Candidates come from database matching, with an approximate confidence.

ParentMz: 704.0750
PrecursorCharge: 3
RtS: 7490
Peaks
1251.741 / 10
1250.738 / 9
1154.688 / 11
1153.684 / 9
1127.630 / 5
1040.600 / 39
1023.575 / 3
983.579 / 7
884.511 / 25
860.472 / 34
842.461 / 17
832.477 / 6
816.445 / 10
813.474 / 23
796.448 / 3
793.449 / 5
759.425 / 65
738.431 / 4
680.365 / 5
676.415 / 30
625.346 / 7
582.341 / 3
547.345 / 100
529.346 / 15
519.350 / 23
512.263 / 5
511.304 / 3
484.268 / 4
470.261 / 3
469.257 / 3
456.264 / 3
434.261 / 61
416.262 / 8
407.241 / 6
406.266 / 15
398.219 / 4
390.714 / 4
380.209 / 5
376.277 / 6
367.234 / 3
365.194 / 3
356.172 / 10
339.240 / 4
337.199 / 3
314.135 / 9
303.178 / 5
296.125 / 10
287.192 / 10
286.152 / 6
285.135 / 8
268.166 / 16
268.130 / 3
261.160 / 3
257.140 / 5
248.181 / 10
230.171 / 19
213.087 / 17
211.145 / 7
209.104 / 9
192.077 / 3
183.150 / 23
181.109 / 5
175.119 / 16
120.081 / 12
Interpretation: (+229.16)-GFIPDTPIGVAHFLLQR, probability 0.99
Modifications: a TMT 6/10/11-plex tag on the N-terminus
Calculated mass: 2109.1938 Da
Precursor mass error: +4.4 ppm
Backbone bonds with an ion: 15 of 16
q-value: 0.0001
Protein's organism: Mus musculus
Neutral mass: 2109.203 Da
Residues whose order the peaks leave open: P4-D5
Identified fragments: b3 (547.345), b5 (759.425), b2 (434.261), y9 (1040.600), b6 (860.472), y5 (676.415), y7 (884.511), y6 (813.474), a3 (519.350), int(IP-CO) (183.150), cleaved tag (230.171), b6-H2O (842.461), int(PD) (213.087), int(PIG) (268.166), y1 (175.119), a2 (406.266), y4 (529.346), imm(F) (120.081), y10 13C (1154.688), y11 13C (1251.741), b1 (287.192), int(AHF) (356.172), int(PDT-H2O) (296.125), int(AH) (209.104), y11 (1250.738), y10 (1153.684), int(PDT) (314.135), int(HF) (285.135), y3 (416.262), int(IP) (211.145), y8 (983.579), a6 (832.477), y6(2+) (407.241), y2-NH3 (286.152), y2 (303.178), b9 (1127.630), int(AH-CO) (181.109), int(HF-CO) (257.140), int(HFL) (398.219), int(FI) (261.160), y6-NH3 (796.448), int(AHFL) (469.257), y9-NH3 (1023.575), int(GVAH) (365.194), int(PIGV) (367.234), int(HFLL) (511.304)

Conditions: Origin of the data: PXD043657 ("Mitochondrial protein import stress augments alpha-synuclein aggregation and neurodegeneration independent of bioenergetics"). Taxon: Mus musculus. The sample: material: spinal cord, Triton X-100 insoluble fraction; extract: 0.5% Triton X-100 insoluble fraction. The peptides result from digestion with trypsin. MS instrument: Orbitrap Fusion Lumos.